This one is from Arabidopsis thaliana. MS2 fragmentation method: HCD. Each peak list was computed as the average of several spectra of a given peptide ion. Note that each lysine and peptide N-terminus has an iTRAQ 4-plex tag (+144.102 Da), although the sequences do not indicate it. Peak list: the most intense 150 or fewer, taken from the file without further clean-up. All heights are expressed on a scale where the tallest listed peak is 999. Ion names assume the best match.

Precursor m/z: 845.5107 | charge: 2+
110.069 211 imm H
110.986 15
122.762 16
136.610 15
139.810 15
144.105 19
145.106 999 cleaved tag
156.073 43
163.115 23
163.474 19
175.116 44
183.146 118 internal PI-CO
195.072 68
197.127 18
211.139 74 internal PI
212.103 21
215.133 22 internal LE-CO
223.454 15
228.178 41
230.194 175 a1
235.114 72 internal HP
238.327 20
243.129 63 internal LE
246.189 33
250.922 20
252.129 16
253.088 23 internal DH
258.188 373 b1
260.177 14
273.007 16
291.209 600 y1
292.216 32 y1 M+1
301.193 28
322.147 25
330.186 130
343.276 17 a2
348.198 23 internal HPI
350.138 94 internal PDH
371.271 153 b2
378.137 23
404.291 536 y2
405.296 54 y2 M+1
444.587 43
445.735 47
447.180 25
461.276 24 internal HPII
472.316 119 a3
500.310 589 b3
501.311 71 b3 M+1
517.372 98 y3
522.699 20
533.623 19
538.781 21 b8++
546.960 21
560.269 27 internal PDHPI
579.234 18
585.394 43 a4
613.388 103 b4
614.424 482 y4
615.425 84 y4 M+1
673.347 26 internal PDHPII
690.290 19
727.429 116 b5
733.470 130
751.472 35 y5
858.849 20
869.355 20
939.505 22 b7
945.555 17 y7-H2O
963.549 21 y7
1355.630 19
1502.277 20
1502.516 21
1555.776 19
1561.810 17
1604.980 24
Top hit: ILEINPDHPIIK, probability 99%
Intensity explained: 82% | Protein: Heat shock protein 90-5, chloroplastic (HSP90-5, Q9SIF2) | Order not shown by the fragments: P6-D7